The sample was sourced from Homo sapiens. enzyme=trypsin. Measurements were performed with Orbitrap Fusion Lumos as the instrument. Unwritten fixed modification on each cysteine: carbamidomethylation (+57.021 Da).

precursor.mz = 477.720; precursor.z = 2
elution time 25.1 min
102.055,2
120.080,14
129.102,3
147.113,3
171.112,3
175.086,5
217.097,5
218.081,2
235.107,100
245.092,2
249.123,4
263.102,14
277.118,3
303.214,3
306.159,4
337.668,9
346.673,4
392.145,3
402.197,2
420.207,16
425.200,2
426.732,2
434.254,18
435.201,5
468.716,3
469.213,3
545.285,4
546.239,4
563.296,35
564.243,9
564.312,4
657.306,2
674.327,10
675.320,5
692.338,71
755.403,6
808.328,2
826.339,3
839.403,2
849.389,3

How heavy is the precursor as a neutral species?
953.425 Da [(m/z − 1.00728) × 2].

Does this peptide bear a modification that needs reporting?
No.

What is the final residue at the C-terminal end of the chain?
That is lysine (K).

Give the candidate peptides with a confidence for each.
  DFEEMRK (confident)

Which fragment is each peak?
y1 = 147.113 | y2 = 303.214 | y3 = 434.254 | y4 = 563.296 | y5 = 692.338 | y5^2 = 346.673 | y6 = 839.403 | y6^2 = 420.207 | b2 = 263.102 | b3 = 392.145 | b6 = 808.328 | y1-18 = 129.102 | y4-18 = 545.285 | y5-18 = 674.327 | y5-18^2 = 337.668 | b2-18 = 245.092 | a2 = 235.107 | precursor-18^2 = 468.716 | int FE-28 = 249.123 | int FE = 277.118 | imm(E) = 102.055 | imm(F) = 120.080

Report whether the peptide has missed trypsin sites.
Yes, 1: after R6.

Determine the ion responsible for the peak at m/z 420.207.
m/z 420.207 is identified as y6^2, representing the last 6 residues (FEEMRK), charge 2+.

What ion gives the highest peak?
m/z 235.107: a2, the first 2 residues (DF), charge 1+, minus CO.

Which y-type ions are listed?
y1, y2, y3, y4, y5 and y6.